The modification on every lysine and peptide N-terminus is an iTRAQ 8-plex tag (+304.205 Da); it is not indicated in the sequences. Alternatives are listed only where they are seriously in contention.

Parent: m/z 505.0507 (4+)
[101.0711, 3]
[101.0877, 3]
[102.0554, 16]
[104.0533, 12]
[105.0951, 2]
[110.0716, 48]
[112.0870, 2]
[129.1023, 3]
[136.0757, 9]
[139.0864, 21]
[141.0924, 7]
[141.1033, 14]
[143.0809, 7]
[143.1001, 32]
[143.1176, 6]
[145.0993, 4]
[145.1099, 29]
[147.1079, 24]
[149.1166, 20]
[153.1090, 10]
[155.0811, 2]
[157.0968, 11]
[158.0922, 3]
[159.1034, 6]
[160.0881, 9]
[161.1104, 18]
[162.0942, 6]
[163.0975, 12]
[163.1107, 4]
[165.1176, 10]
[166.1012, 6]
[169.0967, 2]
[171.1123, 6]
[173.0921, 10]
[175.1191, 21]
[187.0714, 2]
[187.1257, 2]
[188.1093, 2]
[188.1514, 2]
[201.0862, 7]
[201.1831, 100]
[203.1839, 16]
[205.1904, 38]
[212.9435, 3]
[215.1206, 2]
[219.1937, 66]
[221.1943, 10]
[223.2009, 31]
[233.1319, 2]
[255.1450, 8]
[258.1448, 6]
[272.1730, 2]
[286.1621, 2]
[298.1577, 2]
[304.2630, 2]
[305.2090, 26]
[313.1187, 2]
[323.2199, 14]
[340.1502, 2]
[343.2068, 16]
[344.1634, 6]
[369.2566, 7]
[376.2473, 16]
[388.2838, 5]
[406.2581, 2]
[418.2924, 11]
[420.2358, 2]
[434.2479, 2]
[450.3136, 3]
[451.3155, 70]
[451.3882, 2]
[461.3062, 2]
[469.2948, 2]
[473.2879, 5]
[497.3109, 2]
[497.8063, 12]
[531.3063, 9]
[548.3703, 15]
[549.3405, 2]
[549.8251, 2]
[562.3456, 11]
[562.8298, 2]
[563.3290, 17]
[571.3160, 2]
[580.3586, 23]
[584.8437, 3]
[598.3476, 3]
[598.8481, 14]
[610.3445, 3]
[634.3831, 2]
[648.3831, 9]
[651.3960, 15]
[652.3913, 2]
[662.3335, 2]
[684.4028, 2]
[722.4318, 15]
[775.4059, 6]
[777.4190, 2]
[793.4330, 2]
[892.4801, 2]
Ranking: {"AKEGMAVAAEK": "firm, 99%"}
Monoisotopic mass: 2016.1806 Da; Error: -3.4 ppm; Explained intensity: 24%; Precursor neutral mass: 2016.174 Da
Fragment matches: 451.3155 [y1], 580.3586 [y2], 651.3960 [y3], 722.4318 [y4], 376.2473 [b1], 469.2948 [b3(2+)], 497.8063 [b4(2+)], 563.3290 [b5(2+)], 598.8481 [b6(2+)], 648.3831 [b7(2+)], 562.3456 [y2-H2O], 102.0554 [immonium E], 104.0533 [immonium M], 305.2090 [whole tag]

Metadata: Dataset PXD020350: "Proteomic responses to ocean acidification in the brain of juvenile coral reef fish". The analysed material came from Acanthochromis polyacanthus. Cleavage enzyme: trypsin. MS instrument: Q Exactive HF.